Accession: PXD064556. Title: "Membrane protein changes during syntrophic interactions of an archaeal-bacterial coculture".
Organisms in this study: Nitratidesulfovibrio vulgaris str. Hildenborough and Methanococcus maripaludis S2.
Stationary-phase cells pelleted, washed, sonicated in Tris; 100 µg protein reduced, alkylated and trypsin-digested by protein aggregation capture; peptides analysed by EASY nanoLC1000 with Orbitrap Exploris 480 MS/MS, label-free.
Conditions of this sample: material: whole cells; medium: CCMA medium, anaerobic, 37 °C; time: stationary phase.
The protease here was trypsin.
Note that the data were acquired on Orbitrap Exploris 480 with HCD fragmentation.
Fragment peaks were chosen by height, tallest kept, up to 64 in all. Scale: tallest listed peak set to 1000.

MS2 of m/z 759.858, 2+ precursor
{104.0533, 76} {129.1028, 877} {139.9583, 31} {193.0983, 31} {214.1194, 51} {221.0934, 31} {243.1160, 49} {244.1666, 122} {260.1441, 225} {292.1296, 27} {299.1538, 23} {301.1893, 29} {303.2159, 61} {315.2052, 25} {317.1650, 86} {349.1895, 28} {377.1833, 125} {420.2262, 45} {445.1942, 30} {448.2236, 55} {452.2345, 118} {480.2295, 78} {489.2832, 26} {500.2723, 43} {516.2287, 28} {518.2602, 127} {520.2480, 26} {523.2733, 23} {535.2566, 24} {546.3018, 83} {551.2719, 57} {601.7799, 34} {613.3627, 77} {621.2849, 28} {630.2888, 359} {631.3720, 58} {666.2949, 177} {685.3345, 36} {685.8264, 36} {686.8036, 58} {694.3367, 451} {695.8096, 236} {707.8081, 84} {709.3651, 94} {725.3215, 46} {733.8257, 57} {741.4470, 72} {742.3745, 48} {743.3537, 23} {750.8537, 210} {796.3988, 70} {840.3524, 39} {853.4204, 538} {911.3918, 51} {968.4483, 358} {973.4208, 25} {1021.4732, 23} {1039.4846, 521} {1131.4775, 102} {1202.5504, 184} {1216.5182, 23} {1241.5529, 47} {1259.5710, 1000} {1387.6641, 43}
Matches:
1. MKGYADGSYGGERK	secure, 99%
Chemical formula: C64H99N19O22S; Theoretical neutral mass: 1517.6933 Da; Bonds covered: 12 of 13; Protein: Cytochrome c-553 (cyf, P04032); Observed mass: 1517.701 Da
Peak assignments: {"y(2)": 303.2159, "y(4)": 489.2832, "y(5)": 546.3018, "y(6)": 709.3651, "y(7)": 796.3988, "y(8)": 853.4204, "y(9)": 968.4483, "y(10)": 1039.4846, "y(10)²⁺": 520.2480, "y(11)": 1202.5504, "y(11)²⁺": 601.7799, "y(12)": 1259.5710, "y(12)²⁺": 630.2888, "y(13)": 1387.6641, "y(13)²⁺": 694.3367, "b(2)": 260.1441, "b(3)": 317.1650, "b(4)": 480.2295, "b(5)": 551.2719, "b(6)": 666.2949, "b(9)": 973.4208, "b(13)²⁺": 686.8036, "y(1)-H2O": 129.1028, "y(10)-H2O": 1021.4732, "y(12)-H2O": 1241.5529, "y(12)-H2O²⁺": 621.2849, "y(13)-H2O²⁺": 685.3345, "y(13)-NH3²⁺": 685.8264, "b(2)-NH3": 243.1160, "b(3)-H2O": 299.1538, "a(4)": 452.2345, "a(5)": 523.2733, "p-H2O²⁺": 750.8537, "internal GY-CO": 193.0983, "internal GY": 221.0934, "internal GYA": 292.1296, "internal KGY": 349.1895, "internal KGYA": 420.2262, "imm. M": 104.0533}